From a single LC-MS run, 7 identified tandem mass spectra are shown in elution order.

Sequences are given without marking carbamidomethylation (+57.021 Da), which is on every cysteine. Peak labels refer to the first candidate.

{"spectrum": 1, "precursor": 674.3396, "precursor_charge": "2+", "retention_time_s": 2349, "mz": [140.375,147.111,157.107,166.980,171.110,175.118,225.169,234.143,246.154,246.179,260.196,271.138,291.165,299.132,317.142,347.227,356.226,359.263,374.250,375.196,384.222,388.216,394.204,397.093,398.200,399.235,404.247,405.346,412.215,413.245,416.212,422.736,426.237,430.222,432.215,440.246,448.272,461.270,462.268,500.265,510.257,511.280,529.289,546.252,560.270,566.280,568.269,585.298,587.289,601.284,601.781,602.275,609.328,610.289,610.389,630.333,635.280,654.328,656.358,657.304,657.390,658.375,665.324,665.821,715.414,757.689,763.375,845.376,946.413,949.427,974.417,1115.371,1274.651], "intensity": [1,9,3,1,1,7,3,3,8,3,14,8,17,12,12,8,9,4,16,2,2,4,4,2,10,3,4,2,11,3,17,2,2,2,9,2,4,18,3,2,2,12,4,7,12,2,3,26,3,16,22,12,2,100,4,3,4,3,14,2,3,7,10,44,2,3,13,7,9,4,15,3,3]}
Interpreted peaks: 147.111 y1 +K, 374.250 y3 +AR, 763.375 y6 +MEE, 399.235 b3 +RIE, 585.298 b5 +AD, 845.376 b7 +ME, 974.417 b8 +E, 601.284 b10++ +AR, 568.269 b5-NH3, 665.324 parent-H2O++, 665.821 parent-NH3++, 601.781 b10++ M+1
Leading candidate: RIEADMEEARK
Estimated confidence: 0.98

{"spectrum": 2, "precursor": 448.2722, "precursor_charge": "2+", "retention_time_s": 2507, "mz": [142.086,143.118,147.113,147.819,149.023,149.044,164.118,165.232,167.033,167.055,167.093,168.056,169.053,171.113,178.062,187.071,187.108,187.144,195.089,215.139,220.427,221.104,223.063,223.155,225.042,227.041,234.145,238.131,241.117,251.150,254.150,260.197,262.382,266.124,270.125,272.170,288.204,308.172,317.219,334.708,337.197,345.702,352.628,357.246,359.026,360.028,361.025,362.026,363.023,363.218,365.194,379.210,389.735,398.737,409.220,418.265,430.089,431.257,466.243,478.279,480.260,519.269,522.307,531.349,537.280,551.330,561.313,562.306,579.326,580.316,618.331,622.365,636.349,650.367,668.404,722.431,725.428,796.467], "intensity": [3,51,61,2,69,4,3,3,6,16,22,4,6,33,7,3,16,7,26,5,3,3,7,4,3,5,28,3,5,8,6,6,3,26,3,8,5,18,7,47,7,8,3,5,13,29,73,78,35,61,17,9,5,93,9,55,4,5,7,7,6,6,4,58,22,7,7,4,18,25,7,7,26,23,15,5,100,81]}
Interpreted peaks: 147.113 y1 +K, 260.197 y2 +I, 317.219 y3 +G, 418.265 y4 +T, 531.349 y5 +L, 668.404 y6 +H, 334.708 y6++, 725.428 y7 +G, 363.218 y7++, 796.467 y8 +A, 398.737 y8++, 171.113 b2 +VA, 365.194 b4 +GH, 478.279 b5 +L, 579.326 b6 +T, 636.349 b7 +G, 389.735 y8-H2O++, 561.313 b6-H2O, 618.331 b7-H2O, 143.118 a2, 337.197 a4, 551.330 a6, 167.093 internal GH-CO, 187.144 internal LT-CO, 195.089 internal GH, 215.139 internal LT, 223.155 internal HL-CO, 251.150 internal HL, 266.124 internal AGH, 308.172 internal GHL, 379.210 internal AGHL, 409.220 internal GHLT
Leading candidate: VAGHLTGIK
Estimated confidence: 0.99
From protein: Phosphoenolpyruvate synthase (AZI86_02905, A0A150WNH8)
Residues: 655-663
Protein's organism: Bdellovibrio bacteriovorus

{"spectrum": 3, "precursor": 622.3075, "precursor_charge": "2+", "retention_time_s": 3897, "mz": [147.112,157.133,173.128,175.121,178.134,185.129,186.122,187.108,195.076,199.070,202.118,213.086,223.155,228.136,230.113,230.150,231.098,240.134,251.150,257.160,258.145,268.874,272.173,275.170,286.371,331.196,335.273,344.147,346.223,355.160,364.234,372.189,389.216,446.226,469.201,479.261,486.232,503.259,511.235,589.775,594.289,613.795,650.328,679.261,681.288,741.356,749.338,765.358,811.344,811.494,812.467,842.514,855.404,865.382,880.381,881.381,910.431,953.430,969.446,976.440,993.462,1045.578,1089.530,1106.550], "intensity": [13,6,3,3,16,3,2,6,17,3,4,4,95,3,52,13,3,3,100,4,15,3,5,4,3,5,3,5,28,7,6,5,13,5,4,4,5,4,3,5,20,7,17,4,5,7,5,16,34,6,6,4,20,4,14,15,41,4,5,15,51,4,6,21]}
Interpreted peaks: 147.112 y1 +K, 275.170 y2 +Q, 389.216 y3 +N, 503.259 y4 +N, 650.328 y5 +F, 765.358 y6 +D, 880.381 y7 +D, 993.462 y8 +L, 1106.550 y9 +L, 251.150 b2 +HL, 364.234 b3 +L, 479.261 b4 +D, 594.289 b5 +D, 741.356 b6 +F, 855.404 b7 +N, 969.446 b8 +N, 257.160 y2-H2O, 258.145 y2-NH3, 372.189 y3-NH3, 486.232 y4-NH3, 976.440 y8-NH3, 1089.530 y9-NH3, 346.223 b3-H2O, 223.155 a2, 613.795 parent-NH3++, 344.147 internal LDD, 881.381 y7 M+1
Leading candidate: HLLDDFNNQK
Estimated confidence: 0.99
From protein: site-specific DNA-methyltransferase (adenine-specific) (hsdM, Q6MH61)
Residues: 139-148
Protein's organism: Bdellovibrio bacteriovorus

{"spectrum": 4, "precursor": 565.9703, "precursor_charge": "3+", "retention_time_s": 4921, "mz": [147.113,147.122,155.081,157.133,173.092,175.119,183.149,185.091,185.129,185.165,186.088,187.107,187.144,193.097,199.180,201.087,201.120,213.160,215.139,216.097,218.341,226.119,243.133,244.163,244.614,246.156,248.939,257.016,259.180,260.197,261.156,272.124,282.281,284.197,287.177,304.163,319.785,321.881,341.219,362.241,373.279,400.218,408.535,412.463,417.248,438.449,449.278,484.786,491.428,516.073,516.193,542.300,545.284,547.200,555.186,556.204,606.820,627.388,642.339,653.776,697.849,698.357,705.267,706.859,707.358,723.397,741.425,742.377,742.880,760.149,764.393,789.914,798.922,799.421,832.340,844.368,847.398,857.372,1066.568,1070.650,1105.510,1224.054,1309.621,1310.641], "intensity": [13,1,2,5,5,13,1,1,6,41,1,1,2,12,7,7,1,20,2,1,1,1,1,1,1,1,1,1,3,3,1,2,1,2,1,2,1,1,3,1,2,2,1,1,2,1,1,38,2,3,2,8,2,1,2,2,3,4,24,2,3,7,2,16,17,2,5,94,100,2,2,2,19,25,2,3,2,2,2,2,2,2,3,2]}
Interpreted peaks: 175.119 y1 +R, 304.163 y2 +E, 417.248 y3 +L, 627.388 y5 +PL, 741.425 y6 +N, 484.786 y8++ +AR, 542.300 y9++ +D, 606.820 y10++ +E, 642.339 y11++ +A, 706.859 y12++ +E, 742.377 y13++ +A, 798.922 y14++ +L, 213.160 b2 +VL, 284.197 b3 +A, 400.218 y3-NH3, 1066.568 y9-NH3, 697.849 y12-H2O++, 789.914 y14-H2O++, 185.165 a2, 157.133 internal LA-CO, 173.092 internal AE-CO, 185.129 internal LA, 201.087 internal AE, 215.139 internal LE-CO, 243.133 internal LE, 272.124 internal AEA, 707.358 y12++ M+1, 742.880 y13++ M+1, 799.421 y14++ M+1
Leading candidate: VLAEAEDARNPLLER
Estimated confidence: 0.99
From protein: Polyphosphate kinase (ppk, A0A1Z3NAR5)
Residues: 48-62
Protein's organism: Bdellovibrio bacteriovorus

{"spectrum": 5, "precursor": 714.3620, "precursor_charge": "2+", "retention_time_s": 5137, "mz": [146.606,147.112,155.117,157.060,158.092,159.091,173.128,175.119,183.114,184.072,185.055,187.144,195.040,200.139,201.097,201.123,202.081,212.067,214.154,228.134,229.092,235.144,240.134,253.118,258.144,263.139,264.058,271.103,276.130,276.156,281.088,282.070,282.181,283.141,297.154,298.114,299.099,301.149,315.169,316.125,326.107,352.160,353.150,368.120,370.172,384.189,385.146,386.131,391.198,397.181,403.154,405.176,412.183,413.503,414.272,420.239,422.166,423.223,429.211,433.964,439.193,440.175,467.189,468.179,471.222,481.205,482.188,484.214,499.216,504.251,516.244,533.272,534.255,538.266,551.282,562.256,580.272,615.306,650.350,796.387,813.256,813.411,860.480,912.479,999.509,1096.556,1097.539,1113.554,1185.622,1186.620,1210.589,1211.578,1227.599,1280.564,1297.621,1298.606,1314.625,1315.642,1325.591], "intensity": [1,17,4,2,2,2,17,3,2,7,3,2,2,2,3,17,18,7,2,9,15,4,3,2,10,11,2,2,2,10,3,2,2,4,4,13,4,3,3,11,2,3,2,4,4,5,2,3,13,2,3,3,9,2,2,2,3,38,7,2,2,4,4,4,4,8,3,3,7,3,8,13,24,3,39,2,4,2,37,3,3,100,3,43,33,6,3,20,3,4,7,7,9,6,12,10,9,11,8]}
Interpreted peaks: 147.112 y1 +K, 276.156 y2 +E, 423.223 y3 +F, 551.282 y4 +Q, 650.350 y5 +V, 813.411 y6 +Y, 912.479 y7 +V, 999.509 y8 +S, 1113.554 y9 +N, 1227.599 y10 +N, 1314.625 y11 +S, 201.123 b2 +LS, 315.169 b3 +N, 429.211 b4 +N, 516.244 b5 +S, 615.306 b6 +V, 258.144 y2-H2O, 533.272 y4-H2O, 534.255 y4-NH3, 796.387 y6-NH3, 1210.589 y10-NH3, 1297.621 y11-NH3, 183.114 b2-H2O, 297.154 b3-H2O, 412.183 b4-NH3, 499.216 b5-NH3, 173.128 a2, 184.072 internal SN-H2O, 200.139 internal VQ-CO, 201.097 internal NN-CO, 202.081 internal SN, 228.134 internal VQ, 229.092 internal NN, 235.144 internal VY-CO, 263.139 internal VY, 283.141 internal NSV-H2O, 298.114 internal SNN-H2O, 301.149 internal NSV, 316.125 internal SNN, 391.198 internal YVQ, 403.154 internal SNNS, 405.176 internal QFE, 538.266 internal YVQF
Leading candidate: LSNNSVYVQFEK
Estimated confidence: 0.99
From protein: Type II secretion system protein GspN (B9G79_10950, A0A1Z3N9C1)
Residues: 49-60
Protein's organism: Bdellovibrio bacteriovorus

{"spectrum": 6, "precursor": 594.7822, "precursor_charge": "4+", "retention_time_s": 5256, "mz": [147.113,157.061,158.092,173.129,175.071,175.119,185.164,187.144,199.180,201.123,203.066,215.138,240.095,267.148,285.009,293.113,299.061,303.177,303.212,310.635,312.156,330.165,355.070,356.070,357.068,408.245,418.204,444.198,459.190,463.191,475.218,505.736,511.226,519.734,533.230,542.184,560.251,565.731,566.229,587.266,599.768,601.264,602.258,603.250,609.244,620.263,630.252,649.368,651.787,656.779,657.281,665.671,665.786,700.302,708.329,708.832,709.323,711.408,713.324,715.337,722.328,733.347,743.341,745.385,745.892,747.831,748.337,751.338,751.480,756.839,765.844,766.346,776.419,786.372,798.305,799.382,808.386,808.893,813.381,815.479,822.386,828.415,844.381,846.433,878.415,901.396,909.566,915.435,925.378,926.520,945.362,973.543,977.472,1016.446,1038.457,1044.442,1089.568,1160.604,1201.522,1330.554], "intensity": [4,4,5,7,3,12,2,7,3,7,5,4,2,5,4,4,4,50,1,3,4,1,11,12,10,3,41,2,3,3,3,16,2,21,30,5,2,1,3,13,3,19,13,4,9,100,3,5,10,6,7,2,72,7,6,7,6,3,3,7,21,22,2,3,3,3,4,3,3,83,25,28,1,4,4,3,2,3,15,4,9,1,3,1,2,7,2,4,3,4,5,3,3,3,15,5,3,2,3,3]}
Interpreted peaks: 175.119 y1 +R, 303.177 y3 +GA, 418.204 y4 +D, 533.230 y5 +D, 620.263 y6 +S, 310.635 y6++, 733.347 y7 +L, 846.433 y8 +L, 201.123 b2 +LS, 715.337 b6, 844.381 b7 +E, 901.396 b8 +G, 1038.457 b9 +H, 519.734 b9++, 1201.522 b10 +Y, 601.264 b10++, 1330.554 b11 +E, 665.786 b11++, 444.198 b11+++, 722.328 b12++ +I, 765.844 b13++ +S, 822.386 b14++ +L, 158.092 y1-NH3, 602.258 y6-H2O, 828.415 y8-H2O, 656.779 b11-H2O++, 713.324 b12-H2O++, 756.839 b13-H2O++, 813.381 b14-H2O++, 173.129 a2, 175.071 internal SD-CO, 203.066 internal SD, 293.113 internal YE, 312.156 internal EIS-H2O, 330.165 internal EIS, 657.281 b11-H2O++ M+1, 766.346 b13++ M+1
Leading candidate: LSDQDREGHYEISLLSDDGAR
Estimated confidence: 0.99
From protein: PA14 domain-containing protein (B9G79_03450, A0A1Z3N5E0)
Residues: 157-177
Protein's organism: Bdellovibrio bacteriovorus

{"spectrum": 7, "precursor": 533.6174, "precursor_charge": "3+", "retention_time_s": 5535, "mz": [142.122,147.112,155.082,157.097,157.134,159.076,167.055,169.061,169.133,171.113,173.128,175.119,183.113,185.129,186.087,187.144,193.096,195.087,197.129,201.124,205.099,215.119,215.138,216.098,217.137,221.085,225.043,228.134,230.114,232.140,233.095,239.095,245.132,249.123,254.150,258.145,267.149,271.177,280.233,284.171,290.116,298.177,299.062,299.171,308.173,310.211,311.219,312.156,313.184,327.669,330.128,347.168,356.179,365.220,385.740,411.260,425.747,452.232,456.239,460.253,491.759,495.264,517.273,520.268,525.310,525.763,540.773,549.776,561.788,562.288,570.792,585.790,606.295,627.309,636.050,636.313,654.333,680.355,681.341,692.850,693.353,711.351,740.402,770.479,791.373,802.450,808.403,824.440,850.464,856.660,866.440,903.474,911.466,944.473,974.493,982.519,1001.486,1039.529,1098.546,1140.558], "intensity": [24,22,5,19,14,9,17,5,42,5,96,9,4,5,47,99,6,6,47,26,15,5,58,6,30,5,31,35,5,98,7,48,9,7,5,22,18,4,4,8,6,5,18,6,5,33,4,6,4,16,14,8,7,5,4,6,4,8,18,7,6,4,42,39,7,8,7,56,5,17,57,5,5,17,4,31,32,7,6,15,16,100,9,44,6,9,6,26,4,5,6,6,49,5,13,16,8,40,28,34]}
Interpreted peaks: 175.119 y1 +R, 232.140 y2 +G, 347.168 y3 +D, 460.253 y4 +I, 517.273 y5 +G, 654.333 y6 +H, 327.669 y6++, 711.351 y7 +G, 356.179 y7++, 824.440 y8 +L, 911.466 y9 +S, 456.239 y9++, 982.519 y10 +A, 491.759 y10++, 1039.529 y11 +G, 520.268 y11++, 570.792 y12++ +T, 636.313 y13++ +M, 692.850 y14++ +L, 215.138 b2 +IT, 693.353 y7-H2O, 561.788 y12-H2O++, 627.309 y13-H2O++, 197.129 b2-H2O, 310.211 b3-H2O, 187.144 a2, 159.076 internal TG, 171.113 internal LG, 173.128 internal SL-CO, 183.113 internal SL-H2O, 195.087 internal GH, 201.124 internal SL, 205.099 internal MT-CO, 216.098 internal GAS, 217.137 internal LM-CO, 230.114 internal TGA, 233.095 internal MT, 245.132 internal LM, 258.145 internal SLG, 290.116 internal MTG, 308.173 internal LGH
Leading candidate: ITLMTGASLGHGIDGR
Estimated confidence: 0.99
From protein: Acetyl-CoA hydrolase/transferase family protein (Bd1620, Q6MMK7)
Residues: 60-75
Protein's organism: Bdellovibrio bacteriovorus

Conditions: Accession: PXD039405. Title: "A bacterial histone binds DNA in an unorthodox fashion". Conditions of this sample: organism: Bdellovibrio bacteriovorus; material: cells; extract: whole cell extract; method: Q Exactive, HCD, 120 min gradient. The digesting enzyme was trypsin. These are HCD spectra.